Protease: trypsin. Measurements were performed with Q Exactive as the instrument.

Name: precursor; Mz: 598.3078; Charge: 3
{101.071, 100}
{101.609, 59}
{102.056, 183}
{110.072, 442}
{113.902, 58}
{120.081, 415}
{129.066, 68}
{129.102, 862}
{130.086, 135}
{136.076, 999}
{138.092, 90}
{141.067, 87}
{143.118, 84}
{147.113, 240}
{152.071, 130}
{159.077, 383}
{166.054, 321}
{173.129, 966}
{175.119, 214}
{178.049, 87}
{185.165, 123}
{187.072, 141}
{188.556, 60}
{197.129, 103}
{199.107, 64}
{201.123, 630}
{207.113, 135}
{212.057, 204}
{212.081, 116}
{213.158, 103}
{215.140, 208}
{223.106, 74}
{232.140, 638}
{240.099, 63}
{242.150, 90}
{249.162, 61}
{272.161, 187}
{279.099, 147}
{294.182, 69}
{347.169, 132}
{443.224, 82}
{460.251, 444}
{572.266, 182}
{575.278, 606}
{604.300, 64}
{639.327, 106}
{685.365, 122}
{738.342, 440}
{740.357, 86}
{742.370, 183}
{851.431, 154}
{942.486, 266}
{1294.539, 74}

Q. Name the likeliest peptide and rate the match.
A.
- SLAVKGEGAELYDLDGR (99%)

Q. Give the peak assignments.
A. y1 175.12, y2 232.14, y3 347.17, y4 460.25, y5 575.28, y6 738.34, y7 851.43, b2 201.12, b3 272.16, b10 942.49, y4-17 443.22, a2 173.13, int GA-28 101.07, int GA 129.07, int GE-28 159.08, int GE 187.07, int YD 279.10, Imm-E 102.06, Imm-Y 136.08

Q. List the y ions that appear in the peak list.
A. y1, y2, y3, y4, y5, y6 and y7.

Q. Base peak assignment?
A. m/z 136.076 is identified as Imm-Y, representing the immonium ion of tyrosine.

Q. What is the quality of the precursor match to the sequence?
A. The calculated m/z equals 598.3074; accordingly, the error equals +0.7 ppm.